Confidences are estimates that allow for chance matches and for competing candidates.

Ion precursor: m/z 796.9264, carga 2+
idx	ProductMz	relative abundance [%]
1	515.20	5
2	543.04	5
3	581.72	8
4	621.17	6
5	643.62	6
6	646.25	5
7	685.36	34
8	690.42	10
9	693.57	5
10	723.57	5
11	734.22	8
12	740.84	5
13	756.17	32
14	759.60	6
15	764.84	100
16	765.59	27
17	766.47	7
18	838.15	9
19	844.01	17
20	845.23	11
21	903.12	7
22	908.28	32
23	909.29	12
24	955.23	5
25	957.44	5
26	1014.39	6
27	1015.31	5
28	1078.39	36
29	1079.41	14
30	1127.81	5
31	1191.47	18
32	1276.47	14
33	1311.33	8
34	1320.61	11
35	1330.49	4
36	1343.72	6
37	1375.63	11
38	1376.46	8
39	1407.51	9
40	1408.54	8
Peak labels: {"y8": 690.42, "y10 +AM[Oxidation]": 908.28, "y12 +GI": 1078.39, "y13 +I": 1191.47, "y14 +E": 1320.61, "y15 +S": 1407.51, "b4": 515.20, "b6 +GI": 685.36, "b7 +A": 756.17, "b8 +M[Oxidation]": 903.12, "b13": 1276.47, "b14 +V": 1375.63, "y10 13C": 909.29, "y12 13C": 1079.41, "b14 13C": 1376.46, "y15 13C": 1408.54}
Top hit: [Carbamidomethyl]-KSEIGIAM[Oxidation]GSGTAVAK
Confidence in the match: 75%
Close rivals: K[Carbamidomethyl]SEIGIAM[Oxidation]GSGTAVAK (10%)
The fragments leave the site open.
Source protein: Sarcoplasmic/endoplasmic reticulum calcium ATPase 2 (Atp2a2, O55143)
Protein positions: 712-727
Taxon: Mus musculus
Neutral mass: 1591.838 Da

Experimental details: Source organism: Mus musculus. Experimental condition: material: heart ventricle lysate. The protease used was trypsin. Recorded with CID fragmentation (instrument: LTQ Orbitrap Discovery). Fragments were measured at unit resolution, so match them within 0.5 m/z.